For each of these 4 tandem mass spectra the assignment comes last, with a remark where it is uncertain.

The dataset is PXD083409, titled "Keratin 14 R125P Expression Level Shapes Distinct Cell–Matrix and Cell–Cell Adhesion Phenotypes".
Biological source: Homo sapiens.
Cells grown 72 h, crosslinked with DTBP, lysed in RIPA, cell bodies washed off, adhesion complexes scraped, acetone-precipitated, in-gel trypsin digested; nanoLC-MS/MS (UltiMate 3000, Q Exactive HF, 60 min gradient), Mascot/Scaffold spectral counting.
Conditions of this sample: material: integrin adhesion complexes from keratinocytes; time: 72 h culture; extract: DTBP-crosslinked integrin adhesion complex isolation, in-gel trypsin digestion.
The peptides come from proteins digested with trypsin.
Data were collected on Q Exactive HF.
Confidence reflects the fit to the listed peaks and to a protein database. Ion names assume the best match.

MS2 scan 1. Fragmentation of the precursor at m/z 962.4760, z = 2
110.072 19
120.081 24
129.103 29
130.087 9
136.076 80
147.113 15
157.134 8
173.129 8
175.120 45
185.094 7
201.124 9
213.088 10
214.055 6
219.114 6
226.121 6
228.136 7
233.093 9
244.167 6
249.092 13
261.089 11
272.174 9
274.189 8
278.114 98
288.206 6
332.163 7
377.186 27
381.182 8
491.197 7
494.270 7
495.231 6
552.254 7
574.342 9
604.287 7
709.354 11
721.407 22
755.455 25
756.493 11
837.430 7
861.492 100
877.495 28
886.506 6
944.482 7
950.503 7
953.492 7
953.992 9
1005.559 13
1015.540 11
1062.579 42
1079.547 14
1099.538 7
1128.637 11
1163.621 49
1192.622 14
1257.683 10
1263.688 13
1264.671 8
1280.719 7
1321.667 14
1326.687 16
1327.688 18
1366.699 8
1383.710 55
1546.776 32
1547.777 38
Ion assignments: y1-H2O (129.10), y1-NH3 (130.09), y1 (147.11), b2 (233.09), y3 (381.18), y4 (494.27), y6 (709.35), y14-H2O^2+ (837.43), y8-CH4SO (886.51), y8 (950.50), y9-CH4SO (1015.54), y9 (1079.55), y10-CH4SO (1128.64), y10 (1192.62), y11 (1321.67), y13-NH3 (1546.78), y13-NH3 isotope (1547.78)
Shortlist: {"TMQELEIELQSQLSM[Oxidation]K": 0.90}
Likely also present: YNVYGYTGQGVFSNVVR, charge 2, m/z 961.97; its peaks: y1 (175.12), y2 (274.19), b2 (278.11), b3 (377.19), y8 (877.50), y10 (1062.58), y11 (1163.62), y12 (1326.69), y13 (1383.71)

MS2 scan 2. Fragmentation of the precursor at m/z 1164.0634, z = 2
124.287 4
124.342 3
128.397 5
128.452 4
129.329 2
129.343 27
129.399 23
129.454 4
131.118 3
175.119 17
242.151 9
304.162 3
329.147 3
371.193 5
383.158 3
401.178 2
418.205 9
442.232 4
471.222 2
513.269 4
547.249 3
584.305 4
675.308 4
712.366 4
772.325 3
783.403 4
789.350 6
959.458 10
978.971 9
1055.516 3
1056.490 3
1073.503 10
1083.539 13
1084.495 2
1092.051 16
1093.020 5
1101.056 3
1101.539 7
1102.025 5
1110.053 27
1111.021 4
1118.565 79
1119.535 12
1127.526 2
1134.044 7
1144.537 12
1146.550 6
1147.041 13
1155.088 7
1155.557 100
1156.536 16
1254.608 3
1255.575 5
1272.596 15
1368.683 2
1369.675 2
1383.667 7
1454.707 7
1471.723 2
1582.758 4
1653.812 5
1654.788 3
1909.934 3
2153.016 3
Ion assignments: y1 (175.12), y2 (304.16), y3-NH3 (401.18), y3 (418.21), INNE internal (471.22), y6-NH3 (712.37), parent-NH3^2+ (1155.56), y12-NH3 (1454.71), y12 (1471.72), b16 (1909.93), b18 (2153.02)
Shortlist: {"RINNEDNSQFKDHPTLNER": 0.60}

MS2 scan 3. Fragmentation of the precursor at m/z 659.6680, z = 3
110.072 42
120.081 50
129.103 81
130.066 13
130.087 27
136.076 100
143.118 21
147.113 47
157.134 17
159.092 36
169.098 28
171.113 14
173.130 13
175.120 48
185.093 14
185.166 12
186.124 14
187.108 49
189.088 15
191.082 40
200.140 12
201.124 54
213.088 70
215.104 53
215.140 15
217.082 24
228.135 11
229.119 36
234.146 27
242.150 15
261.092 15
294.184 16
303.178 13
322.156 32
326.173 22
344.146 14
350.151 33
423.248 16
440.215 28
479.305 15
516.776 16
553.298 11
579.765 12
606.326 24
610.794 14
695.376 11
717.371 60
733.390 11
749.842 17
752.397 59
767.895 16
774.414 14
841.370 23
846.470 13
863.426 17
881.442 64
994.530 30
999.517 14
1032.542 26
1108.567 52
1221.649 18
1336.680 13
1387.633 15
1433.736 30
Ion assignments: imm. F (120.08), y1-H2O (129.10), y1-NH3 (130.09), y1 (147.11), a2 (187.11), b2 (215.10), y2 (294.18), PDI internal (326.17), DID internal (344.15), PDIN internal (440.22), y4 (479.31), PDINI internal (553.30), y6 (695.38), y13^2+ (717.37), y7 (752.40), y14^2+ (767.90), y8-H2O (863.43), y8 (881.44), y9 (994.53), y10 (1108.57), y11 (1221.65), y12 (1336.68), y13 (1433.74)
Shortlist: {"VDIDTPDINIEGSEGKFK": 0.99}

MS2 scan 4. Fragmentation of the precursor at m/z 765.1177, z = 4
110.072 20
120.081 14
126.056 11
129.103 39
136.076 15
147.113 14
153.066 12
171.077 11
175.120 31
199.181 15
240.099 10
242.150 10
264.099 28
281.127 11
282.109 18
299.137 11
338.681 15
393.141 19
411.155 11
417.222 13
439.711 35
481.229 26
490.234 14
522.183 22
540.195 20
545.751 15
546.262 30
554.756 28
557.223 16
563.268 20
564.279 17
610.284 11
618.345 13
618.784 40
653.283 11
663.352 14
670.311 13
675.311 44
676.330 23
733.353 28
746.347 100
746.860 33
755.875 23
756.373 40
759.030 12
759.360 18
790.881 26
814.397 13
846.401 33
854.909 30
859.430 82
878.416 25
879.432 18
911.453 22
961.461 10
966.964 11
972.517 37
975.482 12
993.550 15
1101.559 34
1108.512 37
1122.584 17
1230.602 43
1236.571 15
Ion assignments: imm. H (110.07), y1 (175.12), QL internal (242.15), b6^2+ (338.68), b8^2+ (439.71), b9-H2O^2+ (481.23), b9^2+ (490.23), b10-H2O^2+ (545.75), b10^2+ (554.76), y4 (564.28), y10^2+ (618.35), b11^2+ (618.78), y5 (663.35), y13^2+ (790.88), y14-NH3^2+ (846.40), y14^2+ (854.91), b8 (878.42), y15^2+ (911.45), b9-H2O (961.46), y16-NH3^2+ (966.96), y16^2+ (975.48), y8 (993.55), b10 (1108.51), y9 (1122.58), b11 (1236.57)
Shortlist: {"RPVHGESDTEQLQDDDIETTKVEM[Oxidation]LR": 0.99}